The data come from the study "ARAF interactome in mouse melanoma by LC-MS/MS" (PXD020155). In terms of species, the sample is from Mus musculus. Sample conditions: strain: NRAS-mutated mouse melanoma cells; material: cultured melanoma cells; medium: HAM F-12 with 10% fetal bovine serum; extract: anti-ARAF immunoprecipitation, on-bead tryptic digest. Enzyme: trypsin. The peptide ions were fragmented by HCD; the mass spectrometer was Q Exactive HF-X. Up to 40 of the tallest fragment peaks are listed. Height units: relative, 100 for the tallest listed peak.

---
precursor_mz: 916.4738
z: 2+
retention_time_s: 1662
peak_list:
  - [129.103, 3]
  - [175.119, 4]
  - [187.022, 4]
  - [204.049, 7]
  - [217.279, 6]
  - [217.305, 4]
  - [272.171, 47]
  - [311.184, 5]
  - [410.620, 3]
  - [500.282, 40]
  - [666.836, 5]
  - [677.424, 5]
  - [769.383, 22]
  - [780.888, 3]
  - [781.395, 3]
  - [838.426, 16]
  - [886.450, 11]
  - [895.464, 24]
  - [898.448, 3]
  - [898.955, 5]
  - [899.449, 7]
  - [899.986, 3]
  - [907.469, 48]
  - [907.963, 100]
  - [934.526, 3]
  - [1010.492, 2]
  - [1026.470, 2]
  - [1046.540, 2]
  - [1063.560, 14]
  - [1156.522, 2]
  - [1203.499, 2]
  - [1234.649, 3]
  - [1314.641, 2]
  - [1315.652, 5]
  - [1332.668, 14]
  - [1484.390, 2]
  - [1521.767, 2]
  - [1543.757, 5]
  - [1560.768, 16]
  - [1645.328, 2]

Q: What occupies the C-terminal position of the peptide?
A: The residue is arginine (R).

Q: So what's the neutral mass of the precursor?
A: First m/z − 1.00728, then × 2: 1830.933 Da.

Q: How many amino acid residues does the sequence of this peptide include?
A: Residues: 17.

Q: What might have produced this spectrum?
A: GPRPIREAGEPGDVEPR
P(correct): 99%

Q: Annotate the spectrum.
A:
ion	m/z
y1	175.119
y2	272.171
b3	311.184
y4	500.282
b13++	666.836
b6	677.424
y7	769.383
b15++	780.888
b15++ iso1	781.395
prec-H2O++	907.469
prec-NH3++	907.963
b9	934.526
y10	1026.470
b10-NH3	1046.540
b10	1063.560
b13-H2O	1314.641
b13-NH3	1315.652
b13	1332.668
y14	1521.767
b15-NH3	1543.757
b15	1560.768